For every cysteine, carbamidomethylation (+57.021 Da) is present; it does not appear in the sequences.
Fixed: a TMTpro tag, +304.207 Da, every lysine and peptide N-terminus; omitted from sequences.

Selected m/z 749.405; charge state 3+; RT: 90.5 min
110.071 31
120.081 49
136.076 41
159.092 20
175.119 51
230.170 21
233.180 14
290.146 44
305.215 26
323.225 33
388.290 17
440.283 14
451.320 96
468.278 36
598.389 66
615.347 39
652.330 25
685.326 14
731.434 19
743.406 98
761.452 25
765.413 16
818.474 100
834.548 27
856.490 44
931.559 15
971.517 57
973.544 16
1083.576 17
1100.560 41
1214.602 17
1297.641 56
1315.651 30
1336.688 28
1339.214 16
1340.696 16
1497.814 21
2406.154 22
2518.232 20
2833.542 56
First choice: YFQLDENTIGYFK
Assignment confidence: secure, 99%
Elemental formula: C94[13C]14H158N18[15N]4O29; Monoisotopic mass: 2245.1916 Da; Explained intensity: 61%; Protein: Pleckstrin homology domain containing A1 (Plekha1, A0A8I5ZUX8)
Interpreted peaks: {"120.081": "imm. F", "136.076": "imm. Y", "305.215": "cleaved tag", "440.283": "a1+", "451.320": "y1+", "468.278": "b1+", "598.389": "y2+", "615.347": "b2+", "743.406": "b3+", "761.452": "y3+", "818.474": "y4+", "856.490": "b4+", "931.559": "y5+", "971.517": "b5+", "1100.560": "b6+", "1214.602": "b7+", "1297.641": "b8-H2O+", "1315.651": "b8+"}

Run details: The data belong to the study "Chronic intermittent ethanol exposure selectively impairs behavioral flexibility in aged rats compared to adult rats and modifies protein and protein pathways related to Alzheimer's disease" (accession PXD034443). The sample analysed here came from Rattus norvegicus. Proteins were digested with trypsin. The mass spectrometer was Q Exactive HF.